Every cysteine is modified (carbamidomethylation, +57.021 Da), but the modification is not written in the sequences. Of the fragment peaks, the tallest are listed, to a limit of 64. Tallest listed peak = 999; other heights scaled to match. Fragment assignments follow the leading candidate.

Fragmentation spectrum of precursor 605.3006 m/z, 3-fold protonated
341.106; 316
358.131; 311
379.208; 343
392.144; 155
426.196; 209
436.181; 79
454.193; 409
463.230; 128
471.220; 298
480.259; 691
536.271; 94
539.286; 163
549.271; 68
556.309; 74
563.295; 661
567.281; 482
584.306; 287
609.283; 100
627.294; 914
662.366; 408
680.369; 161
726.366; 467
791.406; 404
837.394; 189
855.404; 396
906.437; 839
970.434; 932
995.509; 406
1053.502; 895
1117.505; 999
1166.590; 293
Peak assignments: 379.208 = y3+ | 480.259 = y4+ | 627.294 = y5+ | 726.366 = y6+ | 855.404 = y7+ | 970.434 = y8+ | 1117.505 = y9+ | 358.131 = b4+ | 471.220 = b5+ | 584.306 = b6+ | 463.230 = y4-NH3+ | 563.295 = y5-CH4SO+ | 609.283 = y5-H2O+ | 662.366 = y6-CH4SO+ | 791.406 = y7-CH4SO+ | 837.394 = y7-H2O+ | 906.437 = y8-CH4SO+ | 1053.502 = y9-CH4SO+ | 1166.590 = y10-CH4SO+ | 341.106 = b4-NH3+ | 454.193 = b5-NH3+ | 567.281 = b6-NH3+ | 680.369 = b7-NH3+ | 556.309 = a6+ | 392.144 = internal FDE
Best candidate: DNGALLIFDEVM(ox)TGFR
Assignment confidence: firm
Calculated monoisotopic mass: 1812.8716 Da
Matched intensity: 92%
Residues the ladder does not order: D1-A4, G14-R16

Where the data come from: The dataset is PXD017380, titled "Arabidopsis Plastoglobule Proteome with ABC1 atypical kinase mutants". Taxon: Arabidopsis thaliana. Sample details: strain: Col-0; time: 2.5 weeks growth; medium: soil, 16 hour photoperiod. The digestion used trypsin. The experiment used Q Exactive as its mass spectrometer.